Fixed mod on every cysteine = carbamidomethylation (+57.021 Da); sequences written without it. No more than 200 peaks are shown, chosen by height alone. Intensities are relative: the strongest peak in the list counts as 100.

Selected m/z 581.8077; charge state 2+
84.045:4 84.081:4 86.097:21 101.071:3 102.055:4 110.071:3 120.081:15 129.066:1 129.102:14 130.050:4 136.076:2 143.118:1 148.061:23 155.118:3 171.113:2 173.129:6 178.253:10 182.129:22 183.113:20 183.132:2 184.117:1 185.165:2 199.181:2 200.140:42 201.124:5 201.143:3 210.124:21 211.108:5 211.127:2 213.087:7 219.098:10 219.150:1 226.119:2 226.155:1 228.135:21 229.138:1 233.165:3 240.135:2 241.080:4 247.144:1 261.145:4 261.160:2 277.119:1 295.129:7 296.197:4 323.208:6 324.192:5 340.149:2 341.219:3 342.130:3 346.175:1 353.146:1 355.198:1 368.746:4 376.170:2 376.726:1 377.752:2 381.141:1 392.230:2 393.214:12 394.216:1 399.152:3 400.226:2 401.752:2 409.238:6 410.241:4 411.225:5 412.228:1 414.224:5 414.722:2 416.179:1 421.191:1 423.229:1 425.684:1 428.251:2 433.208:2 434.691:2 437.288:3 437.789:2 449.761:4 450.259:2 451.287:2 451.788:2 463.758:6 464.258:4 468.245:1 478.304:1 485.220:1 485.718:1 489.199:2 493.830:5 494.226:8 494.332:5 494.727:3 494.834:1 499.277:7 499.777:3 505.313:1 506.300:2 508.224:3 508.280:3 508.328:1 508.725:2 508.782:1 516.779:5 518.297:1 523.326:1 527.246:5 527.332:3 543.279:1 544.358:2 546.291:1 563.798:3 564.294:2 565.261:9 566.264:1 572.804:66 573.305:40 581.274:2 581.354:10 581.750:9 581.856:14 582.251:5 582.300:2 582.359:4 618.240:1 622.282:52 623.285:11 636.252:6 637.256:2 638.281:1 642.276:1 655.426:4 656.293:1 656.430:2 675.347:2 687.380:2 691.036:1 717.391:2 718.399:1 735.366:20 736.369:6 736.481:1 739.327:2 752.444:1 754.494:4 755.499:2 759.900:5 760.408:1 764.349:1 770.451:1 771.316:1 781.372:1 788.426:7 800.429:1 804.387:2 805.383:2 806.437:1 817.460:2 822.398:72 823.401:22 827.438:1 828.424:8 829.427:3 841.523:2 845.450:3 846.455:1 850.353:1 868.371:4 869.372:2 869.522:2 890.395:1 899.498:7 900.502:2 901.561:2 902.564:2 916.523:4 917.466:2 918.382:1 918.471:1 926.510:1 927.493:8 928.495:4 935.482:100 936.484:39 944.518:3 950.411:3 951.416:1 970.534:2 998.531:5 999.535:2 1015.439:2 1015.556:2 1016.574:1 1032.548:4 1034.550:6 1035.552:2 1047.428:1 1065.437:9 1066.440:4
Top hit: no peptide assigned
Neutral mass: 1161.601 Da

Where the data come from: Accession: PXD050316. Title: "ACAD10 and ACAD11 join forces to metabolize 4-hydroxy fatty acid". Derived from Homo sapiens. Sample details: material: cell lysate affinity pull-down; extract: anti-HA pull-down. Proteins were digested with Glu-C. Mass spectrometer Orbitrap Fusion Lumos, fragmentation HCD.